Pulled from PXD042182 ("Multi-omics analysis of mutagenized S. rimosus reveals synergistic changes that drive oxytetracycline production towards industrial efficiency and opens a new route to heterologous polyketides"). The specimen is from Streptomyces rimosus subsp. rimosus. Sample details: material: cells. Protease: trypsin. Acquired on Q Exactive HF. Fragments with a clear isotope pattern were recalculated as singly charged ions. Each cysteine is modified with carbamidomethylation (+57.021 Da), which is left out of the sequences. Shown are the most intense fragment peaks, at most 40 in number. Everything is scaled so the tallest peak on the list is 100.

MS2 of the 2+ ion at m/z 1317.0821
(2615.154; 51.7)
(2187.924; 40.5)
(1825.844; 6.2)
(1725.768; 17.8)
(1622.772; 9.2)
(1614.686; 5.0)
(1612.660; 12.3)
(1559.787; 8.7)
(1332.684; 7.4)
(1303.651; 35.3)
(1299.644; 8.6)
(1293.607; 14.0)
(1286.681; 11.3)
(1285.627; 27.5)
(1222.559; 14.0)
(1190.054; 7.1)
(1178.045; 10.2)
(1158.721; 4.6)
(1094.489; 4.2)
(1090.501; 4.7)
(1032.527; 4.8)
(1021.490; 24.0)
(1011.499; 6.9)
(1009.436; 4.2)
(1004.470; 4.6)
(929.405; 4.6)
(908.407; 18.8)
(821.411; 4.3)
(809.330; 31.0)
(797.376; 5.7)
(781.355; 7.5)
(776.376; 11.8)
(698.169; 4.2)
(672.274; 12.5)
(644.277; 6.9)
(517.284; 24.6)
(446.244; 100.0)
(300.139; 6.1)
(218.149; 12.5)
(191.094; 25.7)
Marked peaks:
218.15,y2
300.14,APM internal
446.24,y4
517.28,y5
644.28,a6
672.27,b6
776.38,y7
809.33,b7
908.41,b8
929.41,b17 2+
1004.47,b9-NH3
1021.49,b9
1090.50,b10-H2O
1178.05,y22 2+
1222.56,b11
1293.61,b12
1612.66,y15
1725.77,y16
2187.92,b20
Assignment: YDAANHHVISNASCTTN(deam)CVAPMAK
Probability correct: 0.85
Close rivals: none of these (prob. 0.15)
Modified residues: deamidation on N17 | Elemental formula: C108H169N33O38S3 | Calculated mass: 2632.1468 Da | Share of listed intensity explained: 60% | Protein: Glyceraldehyde-3-phosphate dehydrogenase 2 (gap2, A0ABY3Z951) | Position in protein: 140-163 | Organism: Streptomyces rimosus